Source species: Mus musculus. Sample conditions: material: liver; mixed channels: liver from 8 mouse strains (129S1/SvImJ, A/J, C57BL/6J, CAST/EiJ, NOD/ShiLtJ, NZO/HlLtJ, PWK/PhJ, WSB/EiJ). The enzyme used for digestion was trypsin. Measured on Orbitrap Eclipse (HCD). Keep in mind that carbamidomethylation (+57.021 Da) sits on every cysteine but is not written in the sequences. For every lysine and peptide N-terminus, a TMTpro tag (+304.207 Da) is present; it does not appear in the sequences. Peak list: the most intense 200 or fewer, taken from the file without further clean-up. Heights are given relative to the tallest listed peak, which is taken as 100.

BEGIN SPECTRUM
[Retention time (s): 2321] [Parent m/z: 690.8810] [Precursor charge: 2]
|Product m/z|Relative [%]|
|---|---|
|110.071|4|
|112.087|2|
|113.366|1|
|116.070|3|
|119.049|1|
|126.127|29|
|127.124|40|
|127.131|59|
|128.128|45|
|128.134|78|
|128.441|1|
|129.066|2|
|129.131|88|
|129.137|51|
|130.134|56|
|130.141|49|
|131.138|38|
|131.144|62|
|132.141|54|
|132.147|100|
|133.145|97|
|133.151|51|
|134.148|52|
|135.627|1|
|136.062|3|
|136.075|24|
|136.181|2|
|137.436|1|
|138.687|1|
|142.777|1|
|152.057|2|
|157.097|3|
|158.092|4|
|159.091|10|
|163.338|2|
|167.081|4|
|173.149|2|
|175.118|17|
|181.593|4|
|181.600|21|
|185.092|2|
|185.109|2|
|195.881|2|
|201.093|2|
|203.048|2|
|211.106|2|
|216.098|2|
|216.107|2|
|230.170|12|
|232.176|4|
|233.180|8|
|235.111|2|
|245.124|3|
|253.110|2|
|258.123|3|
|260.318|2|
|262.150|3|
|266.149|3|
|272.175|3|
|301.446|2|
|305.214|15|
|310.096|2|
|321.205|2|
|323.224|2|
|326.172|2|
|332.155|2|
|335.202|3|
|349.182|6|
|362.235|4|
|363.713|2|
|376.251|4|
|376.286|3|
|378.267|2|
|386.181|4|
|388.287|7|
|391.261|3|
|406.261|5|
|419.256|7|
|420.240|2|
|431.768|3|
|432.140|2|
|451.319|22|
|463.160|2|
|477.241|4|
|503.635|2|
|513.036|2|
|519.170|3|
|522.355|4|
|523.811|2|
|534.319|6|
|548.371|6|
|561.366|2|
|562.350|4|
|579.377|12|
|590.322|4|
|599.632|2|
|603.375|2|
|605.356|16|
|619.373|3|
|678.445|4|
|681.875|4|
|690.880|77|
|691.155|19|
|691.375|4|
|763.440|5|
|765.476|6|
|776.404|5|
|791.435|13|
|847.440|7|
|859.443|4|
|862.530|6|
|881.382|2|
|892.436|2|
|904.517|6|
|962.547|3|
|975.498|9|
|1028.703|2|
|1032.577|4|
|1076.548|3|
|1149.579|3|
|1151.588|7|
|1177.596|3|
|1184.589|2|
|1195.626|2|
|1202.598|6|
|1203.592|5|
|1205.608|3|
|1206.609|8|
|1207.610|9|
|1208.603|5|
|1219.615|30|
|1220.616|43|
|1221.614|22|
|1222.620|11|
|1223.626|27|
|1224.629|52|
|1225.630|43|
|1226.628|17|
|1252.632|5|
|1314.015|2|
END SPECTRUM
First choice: TQAWLQSSR
Conf.: confident
Formula: C54[13C]7H98N16[15N]2O18; Theoretical neutral mass: 1379.7482 Da; Error: -0.5 ppm; Matched intensity: 66%; Backbone bonds with an ion: 8 of 8; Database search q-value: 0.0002
Identified fragments: 175.12 is y1 | 262.15 is y2 | 349.18 is y3 | 477.24 is y4 | 590.32 is y5 | 776.40 is y6 | 847.44 is y7 | 975.50 is y8 | 406.26 is b1 | 534.32 is b2 | 605.36 is b3 | 791.44 is b4 | 904.52 is b5 | 1032.58 is b6 | 158.09 is y1-NH3 | 245.12 is y2-NH3 | 332.16 is y3-NH3 | 378.27 is a1 | 763.44 is a4 | 681.88 is prec-H2O++ | 690.88 is prec++ | 386.18 is internal-QAW | 112.09 is R-NH3 immonium | 159.09 is W immonium | 305.21 is whole tag | 126.13 is tag reporter | 127.12 is tag reporter | 127.13 is tag reporter | 128.13 is tag reporter | 128.13 is tag reporter | 129.13 is tag reporter | 129.14 is tag reporter | 130.13 is tag reporter | 130.14 is tag reporter | 131.14 is tag reporter | 131.14 is tag reporter | 132.14 is tag reporter | 132.15 is tag reporter | 133.15 is tag reporter | 133.15 is tag reporter | 134.15 is tag reporter